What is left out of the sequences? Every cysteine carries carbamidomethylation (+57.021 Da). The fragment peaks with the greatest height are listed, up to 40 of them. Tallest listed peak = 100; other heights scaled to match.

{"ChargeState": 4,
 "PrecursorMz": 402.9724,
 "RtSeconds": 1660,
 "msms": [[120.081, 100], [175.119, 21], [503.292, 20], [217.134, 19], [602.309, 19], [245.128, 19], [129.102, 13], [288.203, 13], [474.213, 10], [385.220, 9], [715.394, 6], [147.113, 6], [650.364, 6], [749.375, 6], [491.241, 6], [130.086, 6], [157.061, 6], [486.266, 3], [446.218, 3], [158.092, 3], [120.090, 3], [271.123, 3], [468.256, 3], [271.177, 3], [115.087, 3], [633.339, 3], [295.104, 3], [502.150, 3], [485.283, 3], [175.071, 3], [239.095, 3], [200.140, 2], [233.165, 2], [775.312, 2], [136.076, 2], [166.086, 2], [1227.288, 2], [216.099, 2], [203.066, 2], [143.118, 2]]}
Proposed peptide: MRGEKPFIFTNIR
Probability: 0.99
Runners-up: none
Modified residues: none
Matched intensity: 75%
Source protein: Urease accessory protein UreG (ureG, Q09066)
Organism: Helicobacter pylori
Peak annotations:
ion	m/z
immonium F	120.08
y1-NH3+	158.09
y1+	175.12
internal-TN	216.10
internal-PF-CO	217.13
internal-PF	245.13
b2-NH3+	271.12
y2-NH3+	271.18
y2+	288.20
y3-NH3+	385.22
a4+	446.22
b4+	474.21
y4-H2O+	485.28
y4-NH3+	486.27
y4+	503.29
b5+	602.31
y5-NH3+	633.34
y5+	650.36

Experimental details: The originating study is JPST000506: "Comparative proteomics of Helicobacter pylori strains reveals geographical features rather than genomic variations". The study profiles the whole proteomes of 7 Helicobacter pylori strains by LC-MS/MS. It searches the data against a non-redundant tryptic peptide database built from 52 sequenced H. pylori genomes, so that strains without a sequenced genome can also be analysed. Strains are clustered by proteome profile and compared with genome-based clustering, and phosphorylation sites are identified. Sample details: organism: Helicobacter pylori. The sample was digested using trypsin.